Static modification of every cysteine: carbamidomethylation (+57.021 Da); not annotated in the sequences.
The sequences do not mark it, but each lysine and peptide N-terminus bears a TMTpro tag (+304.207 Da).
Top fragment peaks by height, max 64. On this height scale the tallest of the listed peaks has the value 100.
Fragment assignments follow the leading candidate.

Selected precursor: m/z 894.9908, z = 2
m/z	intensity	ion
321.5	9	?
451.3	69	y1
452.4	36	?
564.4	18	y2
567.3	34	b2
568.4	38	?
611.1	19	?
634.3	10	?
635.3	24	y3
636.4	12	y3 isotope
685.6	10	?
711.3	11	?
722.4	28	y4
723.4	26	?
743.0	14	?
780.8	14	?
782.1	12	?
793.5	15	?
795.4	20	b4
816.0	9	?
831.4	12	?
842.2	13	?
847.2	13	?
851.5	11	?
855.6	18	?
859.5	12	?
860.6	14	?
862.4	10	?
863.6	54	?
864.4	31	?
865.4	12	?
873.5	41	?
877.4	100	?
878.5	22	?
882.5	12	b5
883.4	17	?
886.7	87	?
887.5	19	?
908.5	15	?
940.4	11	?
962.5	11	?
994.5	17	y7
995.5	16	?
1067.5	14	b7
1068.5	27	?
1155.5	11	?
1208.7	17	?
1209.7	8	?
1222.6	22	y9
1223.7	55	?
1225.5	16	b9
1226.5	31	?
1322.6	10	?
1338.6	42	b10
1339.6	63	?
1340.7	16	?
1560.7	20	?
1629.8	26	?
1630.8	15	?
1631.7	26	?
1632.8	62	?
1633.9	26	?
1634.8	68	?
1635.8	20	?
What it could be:
- FDNNSGQSAIK - 0.99
Elemental formula: C65[13C]14H127N17[15N]4O25
Calculated monoisotopic mass: 1787.9663 Da
Explained intensity: 21%
Backbone bonds with an ion: 7 of 10
From protein: Nuclear receptor corepressor 1 (NCOR1, O75376)
Observed mass: 1787.967 Da
Order not shown by the fragments: F1-D2, G6-Q7

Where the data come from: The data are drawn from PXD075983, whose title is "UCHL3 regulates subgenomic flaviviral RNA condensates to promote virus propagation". Source species: Homo sapiens. Recorded for this sample: strain: HEK293; material: streptavidin pulldown of cell lysate; extract: biotinylated proteins (BASU proximity labelling, streptavidin enrichment); mixed conditions: ZIKV sfRNA-BoxB or control RNA motif, Zika virus or mock infection. Digest: trypsin. Data were collected with CID fragmentation on Q Exactive HF. The fragment scans are low resolution (about ±0.5 m/z).